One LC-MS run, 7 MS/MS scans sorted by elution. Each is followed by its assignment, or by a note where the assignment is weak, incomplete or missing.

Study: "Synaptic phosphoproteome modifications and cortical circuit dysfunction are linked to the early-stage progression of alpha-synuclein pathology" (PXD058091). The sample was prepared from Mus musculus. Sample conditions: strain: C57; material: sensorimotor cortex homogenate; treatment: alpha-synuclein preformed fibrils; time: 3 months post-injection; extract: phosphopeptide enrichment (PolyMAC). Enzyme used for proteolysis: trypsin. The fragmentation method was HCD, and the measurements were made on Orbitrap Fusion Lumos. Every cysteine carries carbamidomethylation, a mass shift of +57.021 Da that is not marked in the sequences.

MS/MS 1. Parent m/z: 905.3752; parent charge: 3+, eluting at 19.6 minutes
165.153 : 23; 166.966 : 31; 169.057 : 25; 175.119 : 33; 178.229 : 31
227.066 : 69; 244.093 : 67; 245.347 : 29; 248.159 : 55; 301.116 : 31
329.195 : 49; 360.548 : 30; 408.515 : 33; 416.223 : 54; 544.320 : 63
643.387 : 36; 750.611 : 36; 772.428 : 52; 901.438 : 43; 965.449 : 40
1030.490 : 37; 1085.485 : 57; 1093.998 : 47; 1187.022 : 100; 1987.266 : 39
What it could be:
1) DQGEEEES[Phospho]SRQEAEEEEVSKPGR, 45%
2) DQGEEEESS[Phospho]RQEAEEEEVSKPGR, 45%
Peak annotations (top candidate):
| m/z | ion |
|---|---|
| 175.119 | y1 |
| 227.066 | b2-NH3 |
| 244.093 | b2 |
| 301.116 | b3 |
| 329.195 | y3 |
| 544.320 | y5 |
| 643.387 | y6 |
| 772.428 | y7 |
| 1093.998 | y19-H3PO4++ |
| 1187.022 | y21-H3PO4++ |

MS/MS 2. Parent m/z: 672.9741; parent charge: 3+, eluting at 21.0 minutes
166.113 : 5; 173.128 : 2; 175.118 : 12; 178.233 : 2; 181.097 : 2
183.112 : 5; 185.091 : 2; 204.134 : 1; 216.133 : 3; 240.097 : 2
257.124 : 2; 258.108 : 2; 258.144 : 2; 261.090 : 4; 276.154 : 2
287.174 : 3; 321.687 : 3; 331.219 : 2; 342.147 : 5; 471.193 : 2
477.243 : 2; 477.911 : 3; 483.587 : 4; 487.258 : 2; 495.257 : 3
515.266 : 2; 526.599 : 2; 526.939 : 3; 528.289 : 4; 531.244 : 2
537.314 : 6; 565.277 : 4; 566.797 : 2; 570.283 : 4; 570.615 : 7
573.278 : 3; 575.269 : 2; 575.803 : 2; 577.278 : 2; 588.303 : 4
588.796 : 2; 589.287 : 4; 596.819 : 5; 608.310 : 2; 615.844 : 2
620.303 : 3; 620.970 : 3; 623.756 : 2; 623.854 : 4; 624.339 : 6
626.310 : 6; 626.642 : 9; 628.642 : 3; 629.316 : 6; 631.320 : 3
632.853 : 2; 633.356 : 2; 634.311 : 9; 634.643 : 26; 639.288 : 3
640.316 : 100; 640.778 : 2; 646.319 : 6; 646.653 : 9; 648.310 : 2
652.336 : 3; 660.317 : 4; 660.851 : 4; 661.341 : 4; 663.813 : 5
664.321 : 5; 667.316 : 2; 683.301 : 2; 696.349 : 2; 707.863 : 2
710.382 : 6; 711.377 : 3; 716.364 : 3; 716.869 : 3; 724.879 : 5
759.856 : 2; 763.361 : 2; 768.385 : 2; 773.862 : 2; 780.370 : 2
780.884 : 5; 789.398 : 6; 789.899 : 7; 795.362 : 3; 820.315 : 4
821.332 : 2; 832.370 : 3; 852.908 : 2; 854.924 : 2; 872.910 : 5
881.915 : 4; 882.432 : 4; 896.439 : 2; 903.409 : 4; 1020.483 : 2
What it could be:
1) [Gln->pyro-Glu]-QVMEQQHRQES[Phospho]LERR, 99%
Precursor mass error: +0.4 ppm | Bonds covered: 7 of 14
Peak annotations:
| m/z | ion |
|---|---|
| 166.113 | y2++ |
| 175.118 | y1 |
| 183.112 | a2 |
| 287.174 | y4++ |
| 321.687 | y5-H3PO4++ |
| 331.219 | y2 |
| 342.147 | b3 |
| 471.193 | b4 |
| 528.289 | y8-H3PO4++ |
| 577.278 | y8++ |
| 596.819 | y9-H3PO4++ |
| 639.288 | b10++ |
| 640.316 | p-H3PO4+++ |
| 660.851 | y10-H3PO4++ |
| 724.879 | y11-H3PO4++ |
| 773.862 | y11++ |
| 789.398 | y12-H3PO4++ |
| 789.899 | y12-H3PO4++ isotope |
| 854.924 | y13-H3PO4++ |
| 872.910 | b14-H3PO4++ |

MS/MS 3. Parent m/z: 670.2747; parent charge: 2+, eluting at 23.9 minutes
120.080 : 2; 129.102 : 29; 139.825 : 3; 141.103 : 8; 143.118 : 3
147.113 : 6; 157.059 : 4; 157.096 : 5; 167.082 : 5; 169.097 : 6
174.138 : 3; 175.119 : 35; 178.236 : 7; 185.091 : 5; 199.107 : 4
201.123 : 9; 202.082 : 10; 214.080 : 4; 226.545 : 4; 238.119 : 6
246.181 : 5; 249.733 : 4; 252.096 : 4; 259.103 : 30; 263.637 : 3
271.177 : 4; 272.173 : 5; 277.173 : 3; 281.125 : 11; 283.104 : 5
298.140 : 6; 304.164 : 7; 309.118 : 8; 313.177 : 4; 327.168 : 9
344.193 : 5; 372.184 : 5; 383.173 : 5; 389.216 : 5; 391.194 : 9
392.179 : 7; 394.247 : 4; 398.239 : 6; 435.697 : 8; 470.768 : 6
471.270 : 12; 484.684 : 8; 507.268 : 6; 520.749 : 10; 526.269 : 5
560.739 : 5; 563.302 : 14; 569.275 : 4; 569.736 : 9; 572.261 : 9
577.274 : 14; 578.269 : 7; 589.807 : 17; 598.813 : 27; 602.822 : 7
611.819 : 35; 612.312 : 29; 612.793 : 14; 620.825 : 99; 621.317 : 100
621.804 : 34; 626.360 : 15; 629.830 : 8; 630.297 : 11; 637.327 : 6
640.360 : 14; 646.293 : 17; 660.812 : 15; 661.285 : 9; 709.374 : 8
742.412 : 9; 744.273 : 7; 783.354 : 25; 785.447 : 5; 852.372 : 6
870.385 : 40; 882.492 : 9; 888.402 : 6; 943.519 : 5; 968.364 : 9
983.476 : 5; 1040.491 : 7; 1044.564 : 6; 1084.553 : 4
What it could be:
1) SNGLSHS[Phospho]WSER, 99%
Precursor mass error: -0.4 ppm | Bonds covered: 8 of 10
Peak annotations:
| m/z | ion |
|---|---|
| 175.119 | y1 |
| 202.082 | b2 |
| 259.103 | b3 |
| 304.164 | y2 |
| 344.193 | a4 |
| 372.184 | b4 |
| 391.194 | y3 |
| 392.179 | y6-H3PO4++ |
| 435.697 | y7-H3PO4++ |
| 484.684 | y7++ |
| 520.749 | y9-H3PO4++ |
| 569.736 | y9++ |
| 577.274 | y4 |
| 578.269 | b6-H2O |
| 646.293 | y5-H3PO4 |
| 744.273 | y5 |
| 783.354 | y6-H3PO4 |
| 870.385 | y7-H3PO4 |
| 968.364 | y7 |
| 983.476 | y8-H3PO4 |
| 1040.491 | y9-H3PO4 |

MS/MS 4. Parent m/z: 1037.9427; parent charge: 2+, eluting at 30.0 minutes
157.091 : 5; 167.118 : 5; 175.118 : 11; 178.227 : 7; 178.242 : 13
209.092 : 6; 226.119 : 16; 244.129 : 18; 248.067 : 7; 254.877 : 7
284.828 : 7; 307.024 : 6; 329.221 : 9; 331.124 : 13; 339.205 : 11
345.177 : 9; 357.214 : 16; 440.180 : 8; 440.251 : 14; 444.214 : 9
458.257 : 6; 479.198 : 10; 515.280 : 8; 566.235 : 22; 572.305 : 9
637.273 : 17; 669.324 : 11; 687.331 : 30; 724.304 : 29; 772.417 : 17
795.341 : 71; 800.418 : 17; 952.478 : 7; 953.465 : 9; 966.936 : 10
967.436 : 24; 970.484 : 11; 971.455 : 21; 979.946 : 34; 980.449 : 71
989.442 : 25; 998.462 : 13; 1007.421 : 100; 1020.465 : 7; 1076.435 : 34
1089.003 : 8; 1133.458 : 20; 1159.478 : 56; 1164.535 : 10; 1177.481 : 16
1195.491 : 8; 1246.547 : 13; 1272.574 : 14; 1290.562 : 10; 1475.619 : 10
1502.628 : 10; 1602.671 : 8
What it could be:
1) KDLTGGDLTS[Phospho]PDASASSCGR, 98%
Precursor mass error: +1.6 ppm | Bonds covered: 14 of 19
Peak annotations:
| m/z | ion |
|---|---|
| 175.118 | y1 |
| 226.119 | b2-H2O |
| 244.129 | b2 |
| 329.221 | a3 |
| 331.124 | TGGD internal |
| 339.205 | b3-H2O |
| 357.214 | b3 |
| 440.251 | b4-H2O |
| 458.257 | b4 |
| 479.198 | y4 |
| 515.280 | b5 |
| 566.235 | y5 |
| 572.305 | b6 |
| 637.273 | y6 |
| 669.324 | b7-H2O |
| 687.331 | b7 |
| 724.304 | y7 |
| 772.417 | a8 |
| 795.341 | y8 |
| 800.418 | b8 |
| 970.484 | b10-H3PO4 |
| 1007.421 | y10 |
| 1076.435 | y11-H3PO4 |
| 1177.481 | y12-H3PO4 |
| 1290.562 | y13-H3PO4 |

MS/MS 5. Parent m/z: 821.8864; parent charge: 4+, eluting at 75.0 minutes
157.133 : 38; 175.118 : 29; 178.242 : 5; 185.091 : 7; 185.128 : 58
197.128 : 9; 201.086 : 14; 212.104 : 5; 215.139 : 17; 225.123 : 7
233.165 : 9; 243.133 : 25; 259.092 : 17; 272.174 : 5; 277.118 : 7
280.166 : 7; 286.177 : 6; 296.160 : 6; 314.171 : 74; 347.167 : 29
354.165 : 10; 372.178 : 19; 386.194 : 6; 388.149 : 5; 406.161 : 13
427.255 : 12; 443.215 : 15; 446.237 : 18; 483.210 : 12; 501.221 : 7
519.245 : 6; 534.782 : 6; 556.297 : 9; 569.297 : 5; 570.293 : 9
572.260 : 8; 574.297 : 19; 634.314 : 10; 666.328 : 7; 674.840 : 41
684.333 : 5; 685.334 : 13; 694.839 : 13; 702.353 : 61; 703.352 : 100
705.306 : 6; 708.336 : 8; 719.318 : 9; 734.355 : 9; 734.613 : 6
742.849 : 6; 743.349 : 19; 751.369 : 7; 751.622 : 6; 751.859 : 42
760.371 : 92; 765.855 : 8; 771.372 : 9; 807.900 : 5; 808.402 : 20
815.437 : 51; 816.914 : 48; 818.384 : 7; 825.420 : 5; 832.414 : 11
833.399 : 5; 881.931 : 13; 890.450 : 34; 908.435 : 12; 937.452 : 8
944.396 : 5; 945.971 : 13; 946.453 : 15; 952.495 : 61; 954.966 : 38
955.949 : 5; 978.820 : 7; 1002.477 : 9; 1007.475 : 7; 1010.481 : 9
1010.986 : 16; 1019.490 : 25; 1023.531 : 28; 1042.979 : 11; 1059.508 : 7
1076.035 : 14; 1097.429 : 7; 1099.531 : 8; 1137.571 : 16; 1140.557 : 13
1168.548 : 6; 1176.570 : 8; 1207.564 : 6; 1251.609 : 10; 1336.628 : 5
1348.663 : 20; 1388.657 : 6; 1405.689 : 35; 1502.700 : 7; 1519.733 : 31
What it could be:
1) SPS[Phospho]PISTLSHLAGSAGRTDDDAPSLHSETAAR, 30%
2) SPSPISTLS[Phospho]HLAGSAGRTDDDAPSLHSETAAR, 20%
3) SPSPIST[Phospho]LSHLAGSAGRTDDDAPSLHSETAAR, 15%
4) S[Phospho]PSPISTLSHLAGSAGRTDDDAPSLHSETAAR, 15%
5) anything else, 20%
Peak annotations (top candidate):
| m/z | ion |
|---|---|
| 175.118 | y1 |
| 185.091 | b2 |
| 386.194 | y7++ |
| 534.782 | y10++ |
| 570.293 | y11++ |
| 634.314 | y6 |
| 685.334 | y13++ |
| 708.336 | b14++ |
| 742.849 | y14++ |
| 771.372 | y7 |
| 908.435 | y27+++ |
| 1007.475 | y20++ |
| 1042.979 | y21++ |
| 1099.531 | y22++ |

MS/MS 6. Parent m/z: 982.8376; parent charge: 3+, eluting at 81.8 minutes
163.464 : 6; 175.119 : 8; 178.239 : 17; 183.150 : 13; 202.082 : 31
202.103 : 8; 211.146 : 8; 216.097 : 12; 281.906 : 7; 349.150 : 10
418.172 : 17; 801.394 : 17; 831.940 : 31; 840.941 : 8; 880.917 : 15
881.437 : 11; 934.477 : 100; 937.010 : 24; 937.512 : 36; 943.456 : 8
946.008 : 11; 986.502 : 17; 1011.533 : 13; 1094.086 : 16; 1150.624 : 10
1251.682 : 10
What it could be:
1) SNFSLLTNVPIPSNKRS[Phospho]PLGGPPSVCK, 75%
2) SNFSLLTNVPIPS[Phospho]NKRSPLGGPPSVCK, 15%
Peak annotations (top candidate):
| m/z | ion |
|---|---|
| 202.082 | b2 |
| 349.150 | b3 |
| 418.172 | b4-H2O |
| 801.394 | y8 |
| 831.940 | y16-H3PO4++ |
| 880.917 | y16++ |
| 937.010 | y18-H3PO4++ |
| 937.512 | y18-H3PO4++ isotope |
| 1011.533 | y10 |
| 1094.086 | y21-H3PO4++ |
| 1150.624 | y22-H3PO4++ |

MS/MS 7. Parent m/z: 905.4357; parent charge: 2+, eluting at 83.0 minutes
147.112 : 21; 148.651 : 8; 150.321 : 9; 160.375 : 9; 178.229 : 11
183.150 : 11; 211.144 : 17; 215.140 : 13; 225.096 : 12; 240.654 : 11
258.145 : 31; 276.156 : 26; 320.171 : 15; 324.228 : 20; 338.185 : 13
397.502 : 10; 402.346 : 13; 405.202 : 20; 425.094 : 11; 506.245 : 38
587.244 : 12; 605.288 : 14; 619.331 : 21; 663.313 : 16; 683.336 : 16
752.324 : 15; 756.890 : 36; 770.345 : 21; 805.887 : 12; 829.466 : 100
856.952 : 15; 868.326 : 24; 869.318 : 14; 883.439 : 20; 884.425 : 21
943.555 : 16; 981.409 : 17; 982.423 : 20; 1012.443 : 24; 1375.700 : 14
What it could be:
1) LSHS[Phospho]DTFIPLLTEEK, 70%
2) LSHSDT[Phospho]FIPLLTEEK, 25%
Peak annotations (top candidate):
| m/z | ion |
|---|---|
| 147.112 | y1 |
| 183.150 | IP-CO internal |
| 211.144 | IP internal |
| 215.140 | LT internal |
| 258.145 | y2-H2O |
| 276.156 | y2 |
| 320.171 | b3-H2O |
| 324.228 | IPL internal |
| 338.185 | b3 |
| 405.202 | y3 |
| 506.245 | y4 |
| 619.331 | y5 |
| 770.345 | b7-H3PO4 |
| 829.466 | y7 |
| 868.326 | b7 |
| 883.439 | b8-H3PO4 |
| 981.409 | b8 |